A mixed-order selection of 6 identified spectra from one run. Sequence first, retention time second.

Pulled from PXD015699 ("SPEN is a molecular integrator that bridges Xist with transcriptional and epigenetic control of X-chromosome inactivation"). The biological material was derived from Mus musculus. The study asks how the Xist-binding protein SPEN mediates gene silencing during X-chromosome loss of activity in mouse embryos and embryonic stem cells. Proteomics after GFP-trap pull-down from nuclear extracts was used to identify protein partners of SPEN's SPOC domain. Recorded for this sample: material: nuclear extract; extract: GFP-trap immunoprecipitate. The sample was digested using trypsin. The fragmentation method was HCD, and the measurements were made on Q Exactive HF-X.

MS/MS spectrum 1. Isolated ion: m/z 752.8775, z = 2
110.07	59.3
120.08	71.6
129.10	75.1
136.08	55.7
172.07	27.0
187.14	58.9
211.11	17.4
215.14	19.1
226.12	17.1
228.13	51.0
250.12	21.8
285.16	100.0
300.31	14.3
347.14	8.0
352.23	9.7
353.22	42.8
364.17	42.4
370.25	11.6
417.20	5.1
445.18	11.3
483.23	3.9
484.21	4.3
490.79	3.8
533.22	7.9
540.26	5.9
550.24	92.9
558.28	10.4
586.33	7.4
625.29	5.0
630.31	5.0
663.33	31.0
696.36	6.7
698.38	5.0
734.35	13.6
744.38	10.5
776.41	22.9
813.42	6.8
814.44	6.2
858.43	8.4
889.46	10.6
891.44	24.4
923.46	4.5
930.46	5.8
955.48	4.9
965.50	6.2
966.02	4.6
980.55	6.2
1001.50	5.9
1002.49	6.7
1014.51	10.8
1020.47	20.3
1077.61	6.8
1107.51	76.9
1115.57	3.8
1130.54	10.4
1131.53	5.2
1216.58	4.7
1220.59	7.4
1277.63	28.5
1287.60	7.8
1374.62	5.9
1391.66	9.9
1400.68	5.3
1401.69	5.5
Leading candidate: INGLSEDLIWNCK
ID confidence: 0.99
Explained peaks:
110.07	59.3 <n/a>
120.08	71.6 <n/a>
129.10	75.1 <y1-H2O>
136.08	55.7 <n/a>
172.07	27.0 <int. NG>
187.14	58.9 <n/a>
211.11	17.4 <b2-NH3>
215.14	19.1 <n/a>
226.12	17.1 <n/a>
228.13	51.0 <b2>
250.12	21.8 <y2>
285.16	100.0 <b3>
300.31	14.3 <n/a>
347.14	8.0 <y3-NH3>
352.23	9.7 <n/a>
353.22	42.8 <n/a>
364.17	42.4 <y3>
370.25	11.6 <n/a>
417.20	5.1 <n/a>
445.18	11.3 <n/a>
483.23	3.9 <n/a>
484.21	4.3 <n/a>
490.79	3.8 <n/a>
533.22	7.9 <y4-NH3>
540.26	5.9 <n/a>
550.24	92.9 <y4>
558.28	10.4 <n/a>
586.33	7.4 <n/a>
625.29	5.0 <n/a>
630.31	5.0 <y11-H2O^2>
663.33	31.0 <y5>
696.36	6.7 <n/a>
698.38	5.0 <n/a>
734.35	13.6 <n/a>
744.38	10.5 <n/a>
776.41	22.9 <y6>
813.42	6.8 <n/a>
814.44	6.2 <n/a>
858.43	8.4 <n/a>
889.46	10.6 <n/a>
891.44	24.4 <y7>
923.46	4.5 <n/a>
930.46	5.8 <n/a>
955.48	4.9 <n/a>
965.50	6.2 <n/a>
966.02	4.6 <n/a>
980.55	6.2 <n/a>
1001.50	5.9 <n/a>
1002.49	6.7 <n/a>
1014.51	10.8 <n/a>
1020.47	20.3 <y8>
1077.61	6.8 <n/a>
1107.51	76.9 <y9>
1115.57	3.8 <n/a>
1130.54	10.4 <n/a>
1131.53	5.2 <n/a>
1216.58	4.7 <n/a>
1220.59	7.4 <y10>
1277.63	28.5 <y11>
1287.60	7.8 <n/a>
1374.62	5.9 <n/a>
1391.66	9.9 <y12>
1400.68	5.3 <n/a>
1401.69	5.5 <n/a>
RT: 73.6 min

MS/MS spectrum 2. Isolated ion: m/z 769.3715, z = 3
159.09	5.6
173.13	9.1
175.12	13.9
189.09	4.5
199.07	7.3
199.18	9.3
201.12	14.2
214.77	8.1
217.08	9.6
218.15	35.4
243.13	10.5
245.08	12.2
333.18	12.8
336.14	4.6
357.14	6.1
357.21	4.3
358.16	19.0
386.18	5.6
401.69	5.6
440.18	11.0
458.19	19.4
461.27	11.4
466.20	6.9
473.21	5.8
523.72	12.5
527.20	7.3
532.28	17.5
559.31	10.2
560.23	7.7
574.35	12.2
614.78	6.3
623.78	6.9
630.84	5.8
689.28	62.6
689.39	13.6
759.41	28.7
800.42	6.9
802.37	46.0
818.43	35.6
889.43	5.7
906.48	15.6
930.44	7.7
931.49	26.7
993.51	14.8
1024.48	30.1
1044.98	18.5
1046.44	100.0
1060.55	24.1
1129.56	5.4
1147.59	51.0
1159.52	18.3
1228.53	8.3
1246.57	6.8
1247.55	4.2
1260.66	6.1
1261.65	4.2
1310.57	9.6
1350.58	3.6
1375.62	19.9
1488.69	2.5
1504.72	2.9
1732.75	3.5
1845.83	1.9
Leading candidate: RNDSSELEDLSELEDLKDAK
ID confidence: 0.99
Explained peaks:
159.09	5.6 <n/a>
173.13	9.1 <n/a>
175.12	13.9 <n/a>
189.09	4.5 <int. SE-CO>
199.07	7.3 <int. SE-H2O>
199.18	9.3 <n/a>
201.12	14.2 <y2-NH3>
214.77	8.1 <n/a>
217.08	9.6 <int. SE>
218.15	35.4 <y2>
243.13	10.5 <int. EL>
245.08	12.2 <int. ED>
333.18	12.8 <y3>
336.14	4.6 <b6-H2O^2>
357.14	6.1 <n/a>
357.21	4.3 <int. DLK>
358.16	19.0 <int. LED>
386.18	5.6 <b3>
401.69	5.6 <b7^2>
440.18	11.0 <n/a>
458.19	19.4 <n/a>
461.27	11.4 <y4>
466.20	6.9 <n/a>
473.21	5.8 <b4>
523.72	12.5 <b9^2>
527.20	7.3 <n/a>
532.28	17.5 <n/a>
559.31	10.2 <n/a>
560.23	7.7 <n/a>
574.35	12.2 <y5>
614.78	6.3 <b11-H2O^2>
623.78	6.9 <b11^2>
630.84	5.8 <y11^2>
689.28	62.6 <b6>
689.39	13.6 <y6>
759.41	28.7 <n/a>
800.42	6.9 <y7-H2O>
802.37	46.0 <b7>
818.43	35.6 <y7>
889.43	5.7 <n/a>
906.48	15.6 <n/a>
930.44	7.7 <n/a>
931.49	26.7 <n/a>
993.51	14.8 <n/a>
1024.48	30.1 <n/a>
1044.98	18.5 <b18^2>
1046.44	100.0 <b9>
1060.55	24.1 <y9>
1129.56	5.4 <y10-H2O>
1147.59	51.0 <y10>
1159.52	18.3 <b10>
1228.53	8.3 <b11-H2O>
1246.57	6.8 <b11>
1247.55	4.2 <n/a>
1260.66	6.1 <y11>
1261.65	4.2 <n/a>
1310.57	9.6 <n/a>
1350.58	3.6 <n/a>
1375.62	19.9 <n/a>
1488.69	2.5 <b13>
1504.72	2.9 <y13>
1732.75	3.5 <b15>
1845.83	1.9 <b16>
RT: 61.0 min

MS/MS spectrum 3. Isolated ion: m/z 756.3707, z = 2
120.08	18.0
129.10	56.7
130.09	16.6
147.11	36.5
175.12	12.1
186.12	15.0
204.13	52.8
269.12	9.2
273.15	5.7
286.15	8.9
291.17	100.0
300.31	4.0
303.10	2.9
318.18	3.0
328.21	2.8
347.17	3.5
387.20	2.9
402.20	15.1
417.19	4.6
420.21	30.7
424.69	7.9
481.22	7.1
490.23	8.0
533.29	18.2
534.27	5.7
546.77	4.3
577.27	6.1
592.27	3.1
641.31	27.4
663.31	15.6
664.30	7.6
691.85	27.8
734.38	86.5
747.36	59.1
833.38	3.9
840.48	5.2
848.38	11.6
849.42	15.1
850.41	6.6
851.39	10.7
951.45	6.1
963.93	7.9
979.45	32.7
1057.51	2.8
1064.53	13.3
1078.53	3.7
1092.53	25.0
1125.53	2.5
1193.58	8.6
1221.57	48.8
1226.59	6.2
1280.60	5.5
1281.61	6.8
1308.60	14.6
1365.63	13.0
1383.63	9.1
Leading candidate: ERTFETSQLESGK
ID confidence: 0.99
Explained peaks:
120.08	18.0 <immonium F>
129.10	56.7 <y1-H2O>
130.09	16.6 <y1-NH3>
147.11	36.5 <y1>
175.12	12.1 <n/a>
186.12	15.0 <y2-H2O>
204.13	52.8 <y2>
269.12	9.2 <b2-NH3>
273.15	5.7 <y3-H2O>
286.15	8.9 <b2>
291.17	100.0 <y3>
300.31	4.0 <n/a>
303.10	2.9 <n/a>
318.18	3.0 <n/a>
328.21	2.8 <n/a>
347.17	3.5 <n/a>
387.20	2.9 <b3>
402.20	15.1 <y4-H2O>
417.19	4.6 <b7-H2O^2>
420.21	30.7 <y4>
424.69	7.9 <n/a>
481.22	7.1 <b8-H2O^2>
490.23	8.0 <b8^2>
533.29	18.2 <y5>
534.27	5.7 <b4>
546.77	4.3 <b9^2>
577.27	6.1 <n/a>
592.27	3.1 <n/a>
641.31	27.4 <n/a>
663.31	15.6 <b5>
664.30	7.6 <n/a>
691.85	27.8 <y12^2>
734.38	86.5 <n/a>
747.36	59.1 <precursor-H2O^2>
833.38	3.9 <b7-H2O>
840.48	5.2 <n/a>
848.38	11.6 <n/a>
849.42	15.1 <n/a>
850.41	6.6 <n/a>
851.39	10.7 <b7>
951.45	6.1 <a8>
963.93	7.9 <n/a>
979.45	32.7 <b8>
1057.51	2.8 <n/a>
1064.53	13.3 <a9>
1078.53	3.7 <n/a>
1092.53	25.0 <b9>
1125.53	2.5 <y10>
1193.58	8.6 <a10>
1221.57	48.8 <b10>
1226.59	6.2 <y11>
1280.60	5.5 <n/a>
1281.61	6.8 <n/a>
1308.60	14.6 <b11>
1365.63	13.0 <b12>
1383.63	9.1 <n/a>
RT: 30.0 min

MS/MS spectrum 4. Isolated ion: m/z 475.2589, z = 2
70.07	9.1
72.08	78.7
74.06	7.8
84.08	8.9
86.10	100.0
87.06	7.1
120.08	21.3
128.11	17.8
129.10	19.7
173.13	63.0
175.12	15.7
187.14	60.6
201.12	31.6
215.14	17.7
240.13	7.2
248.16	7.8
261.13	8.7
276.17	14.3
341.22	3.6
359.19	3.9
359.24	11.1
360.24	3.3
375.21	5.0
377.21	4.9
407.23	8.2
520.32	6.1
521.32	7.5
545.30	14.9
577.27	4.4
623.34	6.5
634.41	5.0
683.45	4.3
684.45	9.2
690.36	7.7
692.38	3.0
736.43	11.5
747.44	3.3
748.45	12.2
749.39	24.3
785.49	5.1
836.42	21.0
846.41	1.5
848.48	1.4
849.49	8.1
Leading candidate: LSGFADALR
ID confidence: 0.99
Explained peaks:
70.07	9.1 <n/a>
72.08	78.7 <n/a>
74.06	7.8 <n/a>
84.08	8.9 <n/a>
86.10	100.0 <immonium L/I>
87.06	7.1 <n/a>
120.08	21.3 <immonium F>
128.11	17.8 <n/a>
129.10	19.7 <n/a>
173.13	63.0 <a2>
175.12	15.7 <y1>
187.14	60.6 <n/a>
201.12	31.6 <b2>
215.14	17.7 <n/a>
240.13	7.2 <b3-H2O>
248.16	7.8 <n/a>
261.13	8.7 <n/a>
276.17	14.3 <n/a>
341.22	3.6 <n/a>
359.19	3.9 <n/a>
359.24	11.1 <y3>
360.24	3.3 <n/a>
375.21	5.0 <y7^2>
377.21	4.9 <n/a>
407.23	8.2 <n/a>
520.32	6.1 <n/a>
521.32	7.5 <n/a>
545.30	14.9 <y5>
577.27	4.4 <n/a>
623.34	6.5 <n/a>
634.41	5.0 <n/a>
683.45	4.3 <n/a>
684.45	9.2 <n/a>
690.36	7.7 <n/a>
692.38	3.0 <y6>
736.43	11.5 <n/a>
747.44	3.3 <n/a>
748.45	12.2 <n/a>
749.39	24.3 <y7>
785.49	5.1 <n/a>
836.42	21.0 <y8>
846.41	1.5 <n/a>
848.48	1.4 <n/a>
849.49	8.1 <n/a>
RT: 51.6 min

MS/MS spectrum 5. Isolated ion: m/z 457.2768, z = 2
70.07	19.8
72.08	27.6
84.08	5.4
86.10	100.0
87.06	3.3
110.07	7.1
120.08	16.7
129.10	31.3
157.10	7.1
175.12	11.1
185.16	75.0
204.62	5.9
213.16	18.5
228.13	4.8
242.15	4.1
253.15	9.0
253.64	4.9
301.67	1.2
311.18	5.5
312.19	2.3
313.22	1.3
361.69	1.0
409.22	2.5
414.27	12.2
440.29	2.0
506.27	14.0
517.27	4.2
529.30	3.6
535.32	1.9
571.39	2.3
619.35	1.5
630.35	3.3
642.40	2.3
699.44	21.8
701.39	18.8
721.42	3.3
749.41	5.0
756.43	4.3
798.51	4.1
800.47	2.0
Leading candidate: LVALNLDR
ID confidence: 0.99
Explained peaks:
70.07	19.8 <n/a>
72.08	27.6 <immonium V>
84.08	5.4 <n/a>
86.10	100.0 <immonium L/I>
87.06	3.3 <immonium N>
110.07	7.1 <n/a>
120.08	16.7 <n/a>
129.10	31.3 <n/a>
157.10	7.1 <n/a>
175.12	11.1 <y1>
185.16	75.0 <a2>
204.62	5.9 <n/a>
213.16	18.5 <b2>
228.13	4.8 <int. LN>
242.15	4.1 <n/a>
253.15	9.0 <n/a>
253.64	4.9 <n/a>
301.67	1.2 <n/a>
311.18	5.5 <n/a>
312.19	2.3 <n/a>
313.22	1.3 <n/a>
361.69	1.0 <n/a>
409.22	2.5 <n/a>
414.27	12.2 <n/a>
440.29	2.0 <n/a>
506.27	14.0 <n/a>
517.27	4.2 <y4>
529.30	3.6 <n/a>
535.32	1.9 <n/a>
571.39	2.3 <n/a>
619.35	1.5 <n/a>
630.35	3.3 <y5>
642.40	2.3 <n/a>
699.44	21.8 <n/a>
701.39	18.8 <y6>
721.42	3.3 <b7-H2O>
749.41	5.0 <n/a>
756.43	4.3 <n/a>
798.51	4.1 <n/a>
800.47	2.0 <y7>
RT: 49.7 min

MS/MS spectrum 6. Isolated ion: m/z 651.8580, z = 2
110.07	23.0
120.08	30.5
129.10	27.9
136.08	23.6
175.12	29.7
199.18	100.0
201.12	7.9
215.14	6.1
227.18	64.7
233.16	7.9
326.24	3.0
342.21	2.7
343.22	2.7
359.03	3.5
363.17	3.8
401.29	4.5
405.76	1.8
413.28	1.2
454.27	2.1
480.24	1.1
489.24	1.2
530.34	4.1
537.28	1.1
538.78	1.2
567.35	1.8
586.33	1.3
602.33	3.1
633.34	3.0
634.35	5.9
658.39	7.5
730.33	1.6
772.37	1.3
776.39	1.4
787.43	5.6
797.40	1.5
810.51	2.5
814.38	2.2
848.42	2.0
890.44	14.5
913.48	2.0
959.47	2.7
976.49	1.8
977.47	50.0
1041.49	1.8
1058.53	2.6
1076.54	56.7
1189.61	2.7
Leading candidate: LIVSCEQEILR
ID confidence: 0.99
Explained peaks:
110.07	23.0 <n/a>
120.08	30.5 <n/a>
129.10	27.9 <n/a>
136.08	23.6 <n/a>
175.12	29.7 <y1>
199.18	100.0 <a2>
201.12	7.9 <n/a>
215.14	6.1 <n/a>
227.18	64.7 <b2>
233.16	7.9 <n/a>
326.24	3.0 <b3>
342.21	2.7 <n/a>
343.22	2.7 <n/a>
359.03	3.5 <n/a>
363.17	3.8 <n/a>
401.29	4.5 <y3>
405.76	1.8 <n/a>
413.28	1.2 <b4>
454.27	2.1 <n/a>
480.24	1.1 <y8-H2O^2>
489.24	1.2 <y8^2>
530.34	4.1 <y4>
537.28	1.1 <n/a>
538.78	1.2 <y9^2>
567.35	1.8 <n/a>
586.33	1.3 <n/a>
602.33	3.1 <n/a>
633.34	3.0 <n/a>
634.35	5.9 <n/a>
658.39	7.5 <y5>
730.33	1.6 <n/a>
772.37	1.3 <n/a>
776.39	1.4 <n/a>
787.43	5.6 <y6>
797.40	1.5 <n/a>
810.51	2.5 <n/a>
814.38	2.2 <n/a>
848.42	2.0 <n/a>
890.44	14.5 <y7>
913.48	2.0 <n/a>
959.47	2.7 <y8-H2O>
976.49	1.8 <n/a>
977.47	50.0 <y8>
1041.49	1.8 <n/a>
1058.53	2.6 <y9-H2O>
1076.54	56.7 <y9>
1189.61	2.7 <y10>
RT: 61.4 min